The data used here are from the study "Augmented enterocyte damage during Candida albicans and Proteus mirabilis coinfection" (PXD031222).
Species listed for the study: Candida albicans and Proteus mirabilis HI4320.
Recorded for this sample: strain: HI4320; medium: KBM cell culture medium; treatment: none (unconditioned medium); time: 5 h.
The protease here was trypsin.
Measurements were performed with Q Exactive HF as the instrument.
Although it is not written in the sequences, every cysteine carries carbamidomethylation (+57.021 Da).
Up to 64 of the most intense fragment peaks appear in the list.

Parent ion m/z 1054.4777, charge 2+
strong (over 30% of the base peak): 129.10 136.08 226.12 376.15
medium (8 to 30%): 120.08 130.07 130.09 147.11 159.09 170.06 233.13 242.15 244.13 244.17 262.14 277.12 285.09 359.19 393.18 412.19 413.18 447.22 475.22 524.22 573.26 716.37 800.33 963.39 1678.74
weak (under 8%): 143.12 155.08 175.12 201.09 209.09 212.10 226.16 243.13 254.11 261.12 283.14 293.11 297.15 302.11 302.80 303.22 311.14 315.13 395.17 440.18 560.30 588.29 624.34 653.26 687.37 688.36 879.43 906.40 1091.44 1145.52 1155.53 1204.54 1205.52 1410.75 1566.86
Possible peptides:
1) WDKPYDVLQYFEMMDK [almost certain]
Elemental formula: C98H138N20O28S2
Share of listed intensity explained: 55%
Backbone bonds with an ion: 11 of 15
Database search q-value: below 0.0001
Species: Proteus mirabilis
Assignments:
y1	147.11
y2	262.14
y3	393.18
y4	524.22
y5	653.26
y6	800.33
y7	963.39
y8	1091.44
y9	1204.54
y13	1678.74
b2	302.11
y1-H2O	129.10
y1-NH3	130.09
y2-H2O	244.13
y3-NH3	376.15
b3-NH3	413.18
internal YFE	440.18
internal PYDV	475.22
imm. F	120.08
imm. Y	136.08
imm. W	159.09